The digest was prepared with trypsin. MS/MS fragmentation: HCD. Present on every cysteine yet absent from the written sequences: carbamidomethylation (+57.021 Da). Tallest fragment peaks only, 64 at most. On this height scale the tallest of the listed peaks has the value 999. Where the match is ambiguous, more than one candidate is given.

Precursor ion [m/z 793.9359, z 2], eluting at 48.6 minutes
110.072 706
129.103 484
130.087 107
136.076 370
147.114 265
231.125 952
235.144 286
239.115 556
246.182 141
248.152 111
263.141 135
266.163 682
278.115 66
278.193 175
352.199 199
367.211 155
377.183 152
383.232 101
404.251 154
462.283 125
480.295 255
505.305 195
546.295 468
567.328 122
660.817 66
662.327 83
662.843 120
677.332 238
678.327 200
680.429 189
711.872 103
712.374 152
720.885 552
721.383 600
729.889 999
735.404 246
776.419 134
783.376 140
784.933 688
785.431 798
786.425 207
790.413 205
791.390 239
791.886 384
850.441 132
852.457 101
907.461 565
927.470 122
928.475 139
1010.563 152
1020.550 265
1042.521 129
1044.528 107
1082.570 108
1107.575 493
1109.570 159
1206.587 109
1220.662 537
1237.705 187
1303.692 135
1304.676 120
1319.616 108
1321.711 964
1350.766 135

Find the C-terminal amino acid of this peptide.
Lysine (K)

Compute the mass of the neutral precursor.
Result 1585.857 Da; calc: (m/z − 1.00728) × 2.

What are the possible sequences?
* KHTLSIGDMVTGTVK - confident

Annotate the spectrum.
* 110.072 = H immonium
* 129.103 = y1-H2O
* 130.087 = y1-NH3
* 147.114 = y1
* 239.115 = int(HT)
* 246.182 = y2
* 248.152 = b2-H2O
* 266.163 = b2
* 352.199 = int(HTL)
* 367.211 = b3
* 404.251 = y4
* 462.283 = b4-H2O
* 480.295 = b4
* 505.305 = y5
* 567.328 = b5
* 711.872 = b14-H2O++
* 712.374 = b14-NH3++
* 720.885 = b14++
* 721.383 = b14++ M+1
* 729.889 = y14++
* 735.404 = y7
* 784.933 = precursor-H2O++
* 785.431 = precursor-H2O++ M+1
* 850.441 = y8
* 852.457 = b8
* 907.461 = y9
* 1020.550 = y10
* 1082.570 = b10
* 1107.575 = y11
* 1220.662 = y12
* 1303.692 = y13-H2O
* 1304.676 = y13-NH3
* 1321.711 = y13

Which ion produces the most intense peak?
Peak at m/z 729.889, assigned y14++: the last 14 residues (HTLSIGDMVTGTVK), charge 2+.

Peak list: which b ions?
b2, b3, b4, b5, b8, b10 and b14.